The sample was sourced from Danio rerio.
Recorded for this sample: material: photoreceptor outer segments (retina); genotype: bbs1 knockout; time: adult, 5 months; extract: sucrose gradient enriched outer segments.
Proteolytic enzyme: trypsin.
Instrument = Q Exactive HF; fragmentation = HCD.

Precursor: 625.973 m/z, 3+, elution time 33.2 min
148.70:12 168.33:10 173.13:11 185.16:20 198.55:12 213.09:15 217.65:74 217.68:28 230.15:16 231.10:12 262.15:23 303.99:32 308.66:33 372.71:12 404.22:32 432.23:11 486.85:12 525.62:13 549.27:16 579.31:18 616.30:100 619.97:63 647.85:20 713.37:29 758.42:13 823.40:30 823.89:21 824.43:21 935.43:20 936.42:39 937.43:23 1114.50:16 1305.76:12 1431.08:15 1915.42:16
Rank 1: ETGYMHIQATKPDTAGR
Confidence in the match: strong, 90%
Modified residues: none; Formula: C79H126N24O27S; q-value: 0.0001; Protein match: Epoxide hydrolase (ephx1, Q7ZVB4); Location: 295-311; Protein's organism: Danio rerio; Order taken from the database: E1-T2, G3-Y4, I7-T10, P12-D13, T14-R17
Peak labels: b2-H2O 213.09, int TK 230.15, b2 231.10, y6²⁺ 308.66, y7²⁺ 372.71, y4 404.22, y11²⁺ 579.31, y6 616.30, p-H2O³⁺ 619.97, y12²⁺ 647.85, y13²⁺ 713.37, y15²⁺ 823.40, b10-H2O 1114.50